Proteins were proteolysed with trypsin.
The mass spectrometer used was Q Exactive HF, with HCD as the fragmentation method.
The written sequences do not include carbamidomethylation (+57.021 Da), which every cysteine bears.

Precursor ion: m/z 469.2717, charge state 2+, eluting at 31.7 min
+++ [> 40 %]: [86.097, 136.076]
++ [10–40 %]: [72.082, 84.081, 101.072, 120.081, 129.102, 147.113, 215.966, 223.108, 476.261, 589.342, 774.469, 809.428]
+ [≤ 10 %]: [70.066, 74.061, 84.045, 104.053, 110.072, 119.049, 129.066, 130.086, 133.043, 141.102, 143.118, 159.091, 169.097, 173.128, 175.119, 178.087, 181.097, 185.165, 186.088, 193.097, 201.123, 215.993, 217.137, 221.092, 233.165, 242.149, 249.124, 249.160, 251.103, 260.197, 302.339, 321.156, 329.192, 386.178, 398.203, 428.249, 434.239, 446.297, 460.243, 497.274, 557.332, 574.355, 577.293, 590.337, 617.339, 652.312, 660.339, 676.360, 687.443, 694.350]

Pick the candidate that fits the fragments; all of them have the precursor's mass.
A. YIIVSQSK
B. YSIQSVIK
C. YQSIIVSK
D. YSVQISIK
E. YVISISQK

YSIQSVIK, option B.

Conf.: near certain
Fragment matches:
imm. V 72.082
imm. Q-NH3 84.045
imm. K-NH3 84.081
imm. L/I 86.097
imm. Q 101.072
y1-H2O 129.102
y1-NH3 130.086
imm. Y 136.076
y1 147.113
SI-CO internal 173.128
SI internal 201.123
a2 223.108
IQ internal 242.149
b2 251.103
y2 260.197
IQSV internal 428.249
y4 446.297
y5-NH3 557.332
y5 574.355
b6-H2O 660.339
y6 687.443
y7 774.469
Another precursor seems to contribute: GAGYLFGPR (2+), giving b2 129.066, y1 175.119, b3 186.088, y3 329.192, y4 476.261, y5 589.342, y7 809.428